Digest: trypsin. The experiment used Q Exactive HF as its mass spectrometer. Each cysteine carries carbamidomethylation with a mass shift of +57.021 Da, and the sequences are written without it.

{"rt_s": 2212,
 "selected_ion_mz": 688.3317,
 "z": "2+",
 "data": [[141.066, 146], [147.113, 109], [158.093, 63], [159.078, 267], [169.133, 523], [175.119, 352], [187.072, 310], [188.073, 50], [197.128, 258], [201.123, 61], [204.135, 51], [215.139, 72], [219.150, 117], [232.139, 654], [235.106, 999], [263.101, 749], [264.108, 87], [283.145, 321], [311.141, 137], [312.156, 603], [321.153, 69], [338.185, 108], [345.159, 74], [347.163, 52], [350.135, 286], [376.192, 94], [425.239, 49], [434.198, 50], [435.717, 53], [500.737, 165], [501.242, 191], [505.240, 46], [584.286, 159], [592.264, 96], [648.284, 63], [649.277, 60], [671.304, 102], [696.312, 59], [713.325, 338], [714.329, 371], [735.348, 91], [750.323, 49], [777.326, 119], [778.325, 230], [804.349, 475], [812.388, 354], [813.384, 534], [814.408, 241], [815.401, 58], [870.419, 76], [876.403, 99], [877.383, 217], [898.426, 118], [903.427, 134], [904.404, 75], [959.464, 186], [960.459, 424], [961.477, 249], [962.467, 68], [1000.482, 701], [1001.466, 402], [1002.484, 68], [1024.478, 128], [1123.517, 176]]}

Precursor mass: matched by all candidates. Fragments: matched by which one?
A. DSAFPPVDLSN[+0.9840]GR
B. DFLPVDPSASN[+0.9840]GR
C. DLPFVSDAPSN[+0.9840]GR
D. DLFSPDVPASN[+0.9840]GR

The answer is B, DFLPVDPSASN[+0.9840]GR. Tally of matched b and y ions: 4 for A, 13 for B, 6 for C and 8 for D.

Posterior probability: 99%
What each peak is: 158.093 is y1-NH3 | 175.119 is y1 | 232.139 is y2 | 235.106 is a2 | 263.101 is b2 | 312.156 is PVD internal | 345.159 is y7 2+ | 347.163 is y3 | 376.192 is b3 | 425.239 is LPVD internal | 434.198 is y4 | 500.737 is y10 2+ | 501.242 is y10 2+ 13C | 505.240 is y5 | 592.264 is y6 | 671.304 is y7-H2O | 804.349 is y8 | 903.427 is y9 | 1000.482 is y10